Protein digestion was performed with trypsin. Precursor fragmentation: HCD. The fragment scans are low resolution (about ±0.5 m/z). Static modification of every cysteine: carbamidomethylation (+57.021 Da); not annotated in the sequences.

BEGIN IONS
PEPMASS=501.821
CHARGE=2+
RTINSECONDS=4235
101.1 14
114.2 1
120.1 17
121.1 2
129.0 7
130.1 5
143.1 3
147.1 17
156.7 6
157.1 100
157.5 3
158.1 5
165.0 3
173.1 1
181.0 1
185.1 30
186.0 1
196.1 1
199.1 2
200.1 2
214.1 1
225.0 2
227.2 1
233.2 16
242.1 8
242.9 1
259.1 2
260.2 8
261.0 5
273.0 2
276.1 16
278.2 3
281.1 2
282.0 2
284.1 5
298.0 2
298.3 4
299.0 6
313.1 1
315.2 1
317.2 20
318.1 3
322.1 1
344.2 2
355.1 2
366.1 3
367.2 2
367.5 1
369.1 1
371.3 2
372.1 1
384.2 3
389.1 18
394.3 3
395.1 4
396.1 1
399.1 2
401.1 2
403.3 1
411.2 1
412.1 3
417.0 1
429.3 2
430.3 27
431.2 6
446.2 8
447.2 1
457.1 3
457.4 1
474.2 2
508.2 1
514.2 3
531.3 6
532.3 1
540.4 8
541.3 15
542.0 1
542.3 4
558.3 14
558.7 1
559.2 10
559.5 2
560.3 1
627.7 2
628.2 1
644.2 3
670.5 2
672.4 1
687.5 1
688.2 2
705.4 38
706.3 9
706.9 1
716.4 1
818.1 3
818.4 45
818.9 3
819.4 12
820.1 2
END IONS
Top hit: AILFQLGIK
ID confidence: high
Chemical formula: C49H83N11O11
Theoretical neutral mass: 1001.6274 Da
Bond coverage: 7 of 8
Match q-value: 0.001
Peptide ends: one end was not made by the enzyme
Order taken from the database: A1-I2
Interpreted peaks:
ion	m/z
y_1	147.1
y_2	260.2
y_3	317.2
y_4	430.3
y_5	558.3
y_6	705.4
y_7	818.4
b_2	185.1
b_3	298.3
y_1-H2O	129.0
y_2-H2O	242.1
y_5-NH3	541.3
a_2	157.1
immonium F	120.1
y_4 M+1	431.2
y_6 M+1	706.3